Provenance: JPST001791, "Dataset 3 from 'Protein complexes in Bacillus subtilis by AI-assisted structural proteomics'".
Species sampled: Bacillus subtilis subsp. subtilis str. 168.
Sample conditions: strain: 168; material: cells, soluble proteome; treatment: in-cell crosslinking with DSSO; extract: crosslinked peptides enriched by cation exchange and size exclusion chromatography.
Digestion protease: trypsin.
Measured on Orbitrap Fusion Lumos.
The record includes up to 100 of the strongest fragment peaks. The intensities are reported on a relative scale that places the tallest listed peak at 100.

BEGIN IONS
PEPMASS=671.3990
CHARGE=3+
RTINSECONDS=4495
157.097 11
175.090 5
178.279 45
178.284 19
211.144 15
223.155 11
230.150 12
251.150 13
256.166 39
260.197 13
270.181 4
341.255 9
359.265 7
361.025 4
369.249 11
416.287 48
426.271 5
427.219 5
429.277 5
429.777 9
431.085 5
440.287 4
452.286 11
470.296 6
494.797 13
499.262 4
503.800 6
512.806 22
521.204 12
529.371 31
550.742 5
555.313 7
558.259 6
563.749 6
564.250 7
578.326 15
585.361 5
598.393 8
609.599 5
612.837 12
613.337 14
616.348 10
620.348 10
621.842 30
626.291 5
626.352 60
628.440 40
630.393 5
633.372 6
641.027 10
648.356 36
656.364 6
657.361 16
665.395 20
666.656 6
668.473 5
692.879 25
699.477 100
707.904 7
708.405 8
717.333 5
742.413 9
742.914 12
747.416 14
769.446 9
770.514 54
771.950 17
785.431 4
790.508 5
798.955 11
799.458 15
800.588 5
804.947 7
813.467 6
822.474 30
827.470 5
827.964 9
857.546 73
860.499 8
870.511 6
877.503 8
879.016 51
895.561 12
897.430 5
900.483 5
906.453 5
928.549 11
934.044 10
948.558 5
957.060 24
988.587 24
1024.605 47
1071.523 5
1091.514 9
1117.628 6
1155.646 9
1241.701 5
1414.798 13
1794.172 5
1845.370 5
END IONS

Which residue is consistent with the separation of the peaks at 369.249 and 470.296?
The difference is 101.047, which corresponds to threonine (T), residue mass 101.048.

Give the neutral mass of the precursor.
By the relation M = (m/z − 1.00728) × 3, M is 2011.175 Da.

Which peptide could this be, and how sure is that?
1. VGVLTKPSLEMSAAVLGVLK | 99%

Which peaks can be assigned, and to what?
b2 157.097 | internal TK 230.150 | b3 256.166 | y2 260.197 | internal GVL 270.181 | y3-H2O 341.255 | y3 359.265 | b4 369.249 | y4 416.287 | internal KPSL 426.271 | internal PSLE 427.219 | y9(2+) 429.277 | internal LTKP 440.287 | b5-H2O 452.286 | b5 470.296 | y10(2+) 494.797 | b10-H2O(2+) 503.800 | b10(2+) 512.806 | y5 529.371 | internal PSLEM 558.259 | b11(2+) 578.326 | b6 598.393 | b12-H2O(2+) 612.837 | b12-H2O(2+) M+1 613.337 | b12(2+) 621.842 | y6 628.440 | b13-H2O(2+) 648.356 | b13(2+) 657.361 | precursor-H2O(3+) 665.395 | b14(2+) 692.879 | y7 699.477 | y14(2+) 707.904 | y14(2+) M+1 708.405 | b15(2+) 742.413 | b15(2+) M+1 742.914 | y8 770.514 | y15(2+) 771.950 | b16(2+) 798.955 | b16(2+) M+1 799.458 | y16-H2O(2+) 813.467 | y16(2+) 822.474 | b17(2+) 827.470 | b17(2+) M+1 827.964 | y9 857.546 | y17(2+) 879.016 | b9 895.561 | y18(2+) 928.549 | y19(2+) 957.060 | y10 988.587 | b10 1024.605 | y11 1117.628 | b11 1155.646 | y14 1414.798

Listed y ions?
y2, y3, y4, y5, y6, y7, y8, y9, y10, y11, y14, y15, y16, y17, y18 and y19.

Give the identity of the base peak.
Assignment for m/z 699.477: y7, i.e. the last 7 residues (AVLGVLK), charge 1+.

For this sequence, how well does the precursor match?
Since the calculated m/z is 671.3990, the error works out to 0.0 ppm.